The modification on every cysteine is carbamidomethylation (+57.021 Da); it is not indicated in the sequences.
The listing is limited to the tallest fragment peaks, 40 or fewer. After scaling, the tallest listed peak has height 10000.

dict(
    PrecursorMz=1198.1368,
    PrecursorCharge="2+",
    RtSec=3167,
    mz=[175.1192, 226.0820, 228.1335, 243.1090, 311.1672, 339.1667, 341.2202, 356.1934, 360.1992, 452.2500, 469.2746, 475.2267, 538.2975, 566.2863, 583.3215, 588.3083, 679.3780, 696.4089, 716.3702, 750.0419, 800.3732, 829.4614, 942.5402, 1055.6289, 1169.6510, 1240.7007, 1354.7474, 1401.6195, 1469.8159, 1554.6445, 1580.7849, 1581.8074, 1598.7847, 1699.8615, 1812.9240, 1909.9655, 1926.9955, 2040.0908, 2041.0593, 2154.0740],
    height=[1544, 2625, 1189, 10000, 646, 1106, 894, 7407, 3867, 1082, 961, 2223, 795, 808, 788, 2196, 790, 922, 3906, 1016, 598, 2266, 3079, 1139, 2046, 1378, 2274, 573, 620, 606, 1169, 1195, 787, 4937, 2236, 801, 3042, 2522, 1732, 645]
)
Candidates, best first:
- NQILNLTT(fo)DNANILLQIDNAR (prob. 60%)
- NQILNLT(fo)TDNANILLQIDNAR (prob. 30%)
Protein match: Keratin, type I cytoskeletal 10 (KRT10, P13645)
Fragment ions, taking the likeliest candidate: 175.1192 y1, 360.1992 y3, 475.2267 y4, 588.3083 y5, 716.3702 y6, 829.4614 y7, 942.5402 y8, 1055.6289 y9, 1169.6510 y10, 1240.7007 y11, 1354.7474 y12, 1699.8615 y15, 1812.9240 y16, 1926.9955 y17, 2040.0908 y18, 243.1090 b2, 356.1934 b3, 469.2746 b4, 583.3215 b5, 696.4089 b6, 1580.7849 y14-H2O, 1581.8074 y14-NH3, 1909.9655 y17-NH3, 226.0820 b2-NH3, 339.1667 b3-NH3, 452.2500 b4-NH3, 566.2863 b5-NH3, 679.3780 b6-NH3, 228.1335 int. LN, 341.2202 int. ILN

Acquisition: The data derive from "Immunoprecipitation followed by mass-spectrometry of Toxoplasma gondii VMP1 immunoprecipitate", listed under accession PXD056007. Species sampled: Toxoplasma gondii RH. Sample conditions: strain: RH TIR1; material: tachyzoites grown in human foreskin fibroblasts; genotype: VMP1 auxin-inducible degron, HA-tagged; treatment: no auxin (IAA); time: 48 h post-infection; extract: anti-HA immunoprecipitate. The protein sample was treated with trypsin for digestion. Mass spectrometer Q Exactive HF, fragmentation HCD.